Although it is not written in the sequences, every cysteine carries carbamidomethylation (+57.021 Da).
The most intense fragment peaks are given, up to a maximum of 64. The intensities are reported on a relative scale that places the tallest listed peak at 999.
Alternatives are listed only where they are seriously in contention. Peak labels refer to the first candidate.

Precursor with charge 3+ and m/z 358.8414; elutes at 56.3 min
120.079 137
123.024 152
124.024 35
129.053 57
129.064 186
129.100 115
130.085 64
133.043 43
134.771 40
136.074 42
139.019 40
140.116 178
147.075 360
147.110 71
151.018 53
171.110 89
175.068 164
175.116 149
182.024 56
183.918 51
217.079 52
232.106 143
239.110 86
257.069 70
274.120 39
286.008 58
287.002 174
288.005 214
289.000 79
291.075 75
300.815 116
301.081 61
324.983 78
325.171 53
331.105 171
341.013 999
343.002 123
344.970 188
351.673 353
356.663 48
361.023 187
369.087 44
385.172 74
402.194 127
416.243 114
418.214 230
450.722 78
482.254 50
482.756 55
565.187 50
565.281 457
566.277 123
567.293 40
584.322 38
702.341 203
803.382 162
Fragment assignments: 120.079 (immonium F), 147.075 (a2), 175.068 (b2), 175.116 (y1), 300.815 (y7+++), 351.673 (y5++), 402.194 (y6++), 418.214 (y3), 450.722 (y7++), 565.281 (y4), 702.341 (y5), 803.382 (y6)
Candidate: SSPTHFGWR
Reliability: high
Modified residues: none | Molecular formula: C49H67N15O13 | Calculated mass: 1073.5043 Da | Mass error: -1.8 ppm | Bond coverage: 6 of 8 | Neutral mass: 1073.502 Da | Order taken from the database: G7-W8

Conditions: The study identifies Nicotiana benthamiana proteins that bind RNA fragments or signal sequences involved in selective small-RNA accumulation. RNA baits were used to trap interacting proteins, which were then identified by LC-MS/MS. The protein sample was treated with trypsin for digestion. The measurements used Orbitrap Exploris 480 as the mass spectrometer and HCD for fragmentation.